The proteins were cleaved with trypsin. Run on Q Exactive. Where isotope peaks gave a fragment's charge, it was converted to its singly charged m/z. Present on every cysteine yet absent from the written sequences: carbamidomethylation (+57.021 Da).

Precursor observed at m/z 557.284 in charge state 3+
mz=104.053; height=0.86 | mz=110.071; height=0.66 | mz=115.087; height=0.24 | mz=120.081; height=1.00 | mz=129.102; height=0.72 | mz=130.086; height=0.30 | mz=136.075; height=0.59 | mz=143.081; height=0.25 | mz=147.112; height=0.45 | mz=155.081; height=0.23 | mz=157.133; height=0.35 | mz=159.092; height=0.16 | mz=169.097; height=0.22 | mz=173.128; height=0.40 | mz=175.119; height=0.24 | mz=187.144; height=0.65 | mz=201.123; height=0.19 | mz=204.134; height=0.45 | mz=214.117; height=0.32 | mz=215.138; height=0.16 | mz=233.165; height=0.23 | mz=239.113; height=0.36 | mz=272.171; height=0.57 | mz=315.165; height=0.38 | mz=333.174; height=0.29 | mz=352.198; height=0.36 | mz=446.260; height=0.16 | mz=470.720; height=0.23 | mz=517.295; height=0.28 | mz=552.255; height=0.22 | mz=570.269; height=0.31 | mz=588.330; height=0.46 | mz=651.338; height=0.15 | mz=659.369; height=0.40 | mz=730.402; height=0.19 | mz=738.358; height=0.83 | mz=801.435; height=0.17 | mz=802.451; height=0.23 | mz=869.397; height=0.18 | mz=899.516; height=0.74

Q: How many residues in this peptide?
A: 17 residues long.

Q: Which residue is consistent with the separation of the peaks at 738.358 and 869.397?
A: A residue mass of 131.040, that of methionine (M), matches the observed gap of 131.039.

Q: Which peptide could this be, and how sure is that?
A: THLMSPAMAAAAAIEGK (0.99)

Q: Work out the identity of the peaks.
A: immonium M 104.05, immonium H 110.07, internal AA-CO 115.09, y1-H2O 129.10, y1-NH3 130.09, internal AA 143.08, y1 147.11, internal PA 169.10, y2 204.13, internal AAA 214.12, b2 239.11, y3-H2O 315.17, y3 333.17, b3 352.20, y4 446.26, b9^2 470.72, y5 517.30, b5-H2O 552.26, b5 570.27, y6 588.33, y7 659.37, y8 730.40, b7 738.36, b8 869.40

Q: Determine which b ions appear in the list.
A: b2, b3, b5, b7, b8 and b9.

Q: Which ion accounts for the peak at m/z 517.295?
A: m/z 517.295: y5, the last 5 residues (AIEGK), charge 1+.